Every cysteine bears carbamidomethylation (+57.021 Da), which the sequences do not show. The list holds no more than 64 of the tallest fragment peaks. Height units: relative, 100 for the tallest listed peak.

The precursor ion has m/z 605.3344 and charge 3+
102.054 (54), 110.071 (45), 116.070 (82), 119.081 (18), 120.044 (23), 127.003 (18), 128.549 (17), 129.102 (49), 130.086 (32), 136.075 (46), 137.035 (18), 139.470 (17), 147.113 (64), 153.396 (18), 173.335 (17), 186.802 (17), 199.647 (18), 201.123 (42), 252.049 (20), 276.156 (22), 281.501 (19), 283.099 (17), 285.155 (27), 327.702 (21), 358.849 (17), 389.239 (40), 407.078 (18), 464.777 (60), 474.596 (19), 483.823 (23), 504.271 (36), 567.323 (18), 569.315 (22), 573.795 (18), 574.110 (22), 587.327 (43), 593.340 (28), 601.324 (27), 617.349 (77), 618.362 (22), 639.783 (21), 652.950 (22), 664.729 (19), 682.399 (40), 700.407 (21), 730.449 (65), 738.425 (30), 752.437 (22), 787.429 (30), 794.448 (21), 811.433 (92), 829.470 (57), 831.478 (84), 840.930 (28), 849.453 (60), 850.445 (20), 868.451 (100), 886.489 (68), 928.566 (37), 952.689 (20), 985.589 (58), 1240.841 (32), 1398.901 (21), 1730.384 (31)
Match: (+42.01)-TLRSSLEGPTILDIEK [99%]
Mods: acetylation on the N-terminus | Chemical formula: C79H136N20O28 | Theoretical neutral mass: 1812.9833 Da | Mass error: -1.1 ppm | Matched intensity: 41% | Backbone bonds with an ion: 8 of 15 | Residues the ladder does not order: T1-L6, E7-G8, T10-I11
Fragment ions: imm E at 102.05, a1 at 116.07, y1-H2O at 129.10, y1-NH3 at 130.09, y1 at 147.11, y2 at 276.16, b5-H2O²⁺ at 285.16, y3 at 389.24, y8²⁺ at 464.78, y4 at 504.27, b5-H2O at 569.32, y5 at 617.35, b6-H2O at 682.40, b6 at 700.41, b7-H2O at 811.43, y7 at 831.48, b8-H2O at 868.45

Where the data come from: Taxonomy: Homo sapiens. Protease: trypsin. Ion dissociation was performed by HCD.